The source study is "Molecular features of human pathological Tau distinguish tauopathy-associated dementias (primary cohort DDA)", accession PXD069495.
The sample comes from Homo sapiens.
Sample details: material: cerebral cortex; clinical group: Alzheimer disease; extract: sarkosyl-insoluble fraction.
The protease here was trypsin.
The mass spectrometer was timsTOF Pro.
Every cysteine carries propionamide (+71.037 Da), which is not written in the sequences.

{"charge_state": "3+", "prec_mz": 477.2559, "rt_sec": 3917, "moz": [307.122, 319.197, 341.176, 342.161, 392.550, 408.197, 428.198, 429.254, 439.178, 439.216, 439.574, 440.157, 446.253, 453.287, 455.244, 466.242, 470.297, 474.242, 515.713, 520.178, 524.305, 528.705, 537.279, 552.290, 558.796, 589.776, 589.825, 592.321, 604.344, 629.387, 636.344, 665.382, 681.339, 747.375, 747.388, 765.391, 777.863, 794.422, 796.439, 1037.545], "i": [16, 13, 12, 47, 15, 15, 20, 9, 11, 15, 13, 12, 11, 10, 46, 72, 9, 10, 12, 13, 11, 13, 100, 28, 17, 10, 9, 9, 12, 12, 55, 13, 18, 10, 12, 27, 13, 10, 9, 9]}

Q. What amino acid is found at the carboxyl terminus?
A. Arginine, symbol R.

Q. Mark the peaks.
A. 466.242 y3 +YQR, 537.279 y4 +A, 636.344 y5 +V, 765.391 y6 +E, 342.161 b3 +GFH, 455.244 b4 +L, 552.290 b5 +P, 665.382 b6 +L, 794.422 b7 +E, 747.375 y6-H2O, 604.344 y10-H2O²⁺

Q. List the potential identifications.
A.
#1 GFHLPLEVAYQR: secure, 99%

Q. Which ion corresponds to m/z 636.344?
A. m/z 636.344 represents y5, namely the last 5 residues (VAYQR), charge 1+.